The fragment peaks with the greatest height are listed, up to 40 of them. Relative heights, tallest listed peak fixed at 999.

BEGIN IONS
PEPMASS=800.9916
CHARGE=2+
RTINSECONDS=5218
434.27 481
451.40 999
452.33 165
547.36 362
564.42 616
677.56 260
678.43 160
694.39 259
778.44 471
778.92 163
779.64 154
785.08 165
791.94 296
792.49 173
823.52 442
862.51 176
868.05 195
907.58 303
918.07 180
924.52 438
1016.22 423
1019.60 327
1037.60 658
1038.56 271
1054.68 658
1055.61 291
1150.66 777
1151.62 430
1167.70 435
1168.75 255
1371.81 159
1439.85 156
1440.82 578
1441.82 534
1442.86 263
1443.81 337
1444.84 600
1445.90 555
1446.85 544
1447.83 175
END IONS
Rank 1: [TMTpro]-EIFETLIK[TMTpro]
Confidence: confident, 99%
Modified residues: a TMTpro tag on the N-terminus and a TMTpro tag on K8
Molecular formula: C63[13C]14H127N11[15N]4O20
Monoisotopic mass: 1599.9733 Da
Precursor error: -2.9 ppm
Intensity explained: 62%
Source protein: Glutamine--fructose-6-phosphate aminotransferase [isomerizing] 2 (GFPT2, O94808)
Position in protein: 18-25
Species: Homo sapiens
Measured neutral mass: 1599.969 Da
Residues whose order the peaks leave open: none
Fragment matches: 434.27 = b1; 451.40 = y1; 452.33 = y1+i; 547.36 = b2; 564.42 = y2; 677.56 = y3; 694.39 = b3; 778.44 = y4; 791.94 = precursor-H2O^2; 823.52 = b4; 907.58 = y5; 924.52 = b5; 1019.60 = b6-H2O; 1037.60 = b6; 1038.56 = b6+i; 1054.68 = y6; 1055.61 = y6+i; 1150.66 = b7; 1151.62 = b7+i; 1167.70 = y7; 1168.75 = y7+i

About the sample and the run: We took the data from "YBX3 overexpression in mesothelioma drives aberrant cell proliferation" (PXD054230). The sample is from Homo sapiens. Conditions of this sample: material: cultured cells; mixed conditions: mesothelioma patient-derived cell lines 7T, 8T, 13T and healthy primary control cells. The protein sample was treated with trypsin for digestion. Acquisition details: instrument Orbitrap Fusion Lumos, fragmentation CID. Fragment m/z values are accurate only to about 0.5.